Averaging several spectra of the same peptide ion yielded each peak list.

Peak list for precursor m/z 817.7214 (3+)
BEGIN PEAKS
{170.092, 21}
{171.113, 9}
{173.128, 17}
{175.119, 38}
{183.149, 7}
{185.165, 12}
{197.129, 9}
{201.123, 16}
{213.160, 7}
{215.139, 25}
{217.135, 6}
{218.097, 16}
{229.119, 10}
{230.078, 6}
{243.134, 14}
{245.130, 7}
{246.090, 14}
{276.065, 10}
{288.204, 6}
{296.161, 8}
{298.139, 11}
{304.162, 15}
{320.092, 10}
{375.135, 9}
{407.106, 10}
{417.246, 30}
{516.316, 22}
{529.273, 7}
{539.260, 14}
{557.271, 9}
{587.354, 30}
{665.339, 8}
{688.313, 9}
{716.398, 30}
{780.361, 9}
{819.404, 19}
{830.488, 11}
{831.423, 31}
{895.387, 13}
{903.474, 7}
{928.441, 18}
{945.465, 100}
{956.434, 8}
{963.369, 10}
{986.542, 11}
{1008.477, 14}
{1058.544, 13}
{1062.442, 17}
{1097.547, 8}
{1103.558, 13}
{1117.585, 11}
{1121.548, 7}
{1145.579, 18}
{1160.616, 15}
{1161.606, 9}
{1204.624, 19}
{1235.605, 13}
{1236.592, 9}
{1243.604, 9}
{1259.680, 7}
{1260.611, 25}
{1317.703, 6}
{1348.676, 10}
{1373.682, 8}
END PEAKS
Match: NMSTYVDYKIN(+0.98)LLDDNQFTR (likely); N(+0.98)MSTYVDYKINLLDDNQFTR (unlikely)
These differ only in where the modification sits.
Species: Escherichia coli
Fragment ions for the leading candidate:
y1	175.119
a2	218.097
b2	246.090
y5	665.339
y6	780.361
y7	895.387
y8	1008.477
y18 2+	1103.558
y9	1121.548
y10	1236.592

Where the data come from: This one is from Escherichia coli. The experiment used HCD for fragmentation.